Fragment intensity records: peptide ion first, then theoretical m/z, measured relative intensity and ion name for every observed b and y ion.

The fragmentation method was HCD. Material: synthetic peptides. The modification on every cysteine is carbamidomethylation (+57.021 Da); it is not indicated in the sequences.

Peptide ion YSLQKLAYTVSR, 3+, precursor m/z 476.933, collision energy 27
175.119:60 y1
181.113:10 y3^2
231.637:50 y4^2
251.103:280 b2
262.151:170 y2
313.169:70 y5^2
361.219:310 y3
364.187:10 b3
367.216:20 b6^2
402.734:30 b7^2
462.267:650 y4
469.277:240 y8^2
492.245:60 b4
533.306:140 y9^2
589.848:510 y10^2
620.340:30 b5
625.330:510 y5
633.364:1000 y11^2
696.367:370 y6
733.424:50 b6
804.461:110 b7
809.452:260 y7
937.547:140 y8
967.525:20 b8
1065.605:20 y9

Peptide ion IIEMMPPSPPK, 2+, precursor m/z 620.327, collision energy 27
147.113:60 y1
227.175:430 b2
244.166:40 y2
311.682:80 y6^2
341.218:250 y3
356.218:290 b3
428.250:30 y4
487.258:160 b4
507.243:20 y9^2
525.303:70 y5
563.785:20 y10^2
618.299:60 b5
622.356:1000 y6
753.396:260 y7
884.437:320 y8
899.437:20 b8
1013.479:930 y9
1126.563:50 y10

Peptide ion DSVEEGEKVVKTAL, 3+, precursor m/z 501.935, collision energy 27
132.102:100 y1
203.066:250 b2
203.139:30 y2
302.135:40 b3
304.187:20 y3
379.760:20 y7^2
432.282:40 y4
472.792:110 y9^2
531.350:60 y5
537.314:220 y10^2
601.835:1000 y11^2
651.369:960 y12^2
694.885:100 y13^2
758.513:10 y7
944.578:10 y9

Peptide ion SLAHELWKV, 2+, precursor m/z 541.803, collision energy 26
118.086:60 y1
201.123:290 b2
246.181:380 y2
272.160:380 b3
406.227:290 y6^2
409.219:110 b4
419.216:20 b7^2
432.261:130 y3
441.745:460 y7^2
483.264:230 b8^2
498.287:80 y8^2
538.262:240 b5
545.345:80 y4
651.346:600 b6
674.387:180 y5
811.446:230 y6
837.425:1000 b7
882.483:450 y7
965.520:60 b8

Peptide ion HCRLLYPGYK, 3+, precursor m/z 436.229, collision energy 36
147.113:920 y1
227.603:390 b3^2
232.629:40 y4^2
284.145:250 b4^2
298.097:130 b2
310.176:330 y2
340.687:880 b5^2
367.198:230 y3
422.218:1000 b6^2
454.198:240 b3
464.250:510 y4
470.745:110 b7^2
499.255:320 b8^2
567.282:310 b4
585.310:50 y9^2
627.314:30 y5
680.366:690 b5
843.429:950 b6
997.504:420 b8

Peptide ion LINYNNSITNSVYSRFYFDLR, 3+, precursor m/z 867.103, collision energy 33
175.119:130 y1
227.175:180 b2
288.203:1000 y2
341.218:130 b3
403.230:20 y3
633.817:30 y9^2
726.867:20 y11^2
783.889:30 y12^2
834.412:120 y13^2
860.430:30 y6
890.954:60 y14^2
934.471:120 y15^2
991.492:120 y16^2
1048.513:140 y17^2
1130.045:90 y18^2
1187.067:190 y19^2

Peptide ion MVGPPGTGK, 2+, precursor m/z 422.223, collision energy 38
147.113:130 y1
230.132:20 y5^2
231.116:190 b2
278.658:110 y6^2
288.138:40 b3
305.182:230 y3
362.203:170 y4
459.256:990 y5
556.309:850 y6
613.330:1000 y7
712.399:110 y8

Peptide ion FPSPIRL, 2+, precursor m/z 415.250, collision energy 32
245.128:130 b2
249.674:190 y4^2
288.203:30 y2
332.160:30 b3
341.716:280 y6^2
401.287:70 y3
498.340:1000 y4
585.372:1000 y5
682.425:450 y6

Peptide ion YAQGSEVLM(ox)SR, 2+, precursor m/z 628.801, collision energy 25
175.119:30 y1
235.108:300 b2
262.151:120 y2
363.166:290 b3
409.186:200 y3
420.188:90 b4
507.220:50 b5
511.750:860 y9^2
522.270:430 y4
547.269:170 y10^2
621.339:250 y5
636.262:40 b6
735.331:50 b7
750.381:230 y6
837.413:260 y7
848.415:20 b8
894.435:1000 y8
995.450:20 b9
1022.494:260 y9
1093.531:70 y10

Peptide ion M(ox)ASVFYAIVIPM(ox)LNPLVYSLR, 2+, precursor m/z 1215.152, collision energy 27
219.080:56 b2
538.298:111 y4
637.367:167 y5
750.451:222 y6
786.349:167 b7
847.504:111 y7
899.433:222 b8
998.502:167 b9
1318.719:1000 y11
1431.803:278 y12
1530.871:222 y13
1643.955:111 y14
1714.992:56 y15

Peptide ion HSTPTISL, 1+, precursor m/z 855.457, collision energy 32
219.134:160 y2
225.098:800 b2
326.146:620 b3
332.218:160 y3
433.266:40 y4
524.246:250 b5
530.318:1000 y5
631.366:330 y6
637.330:350 b6
724.362:140 b7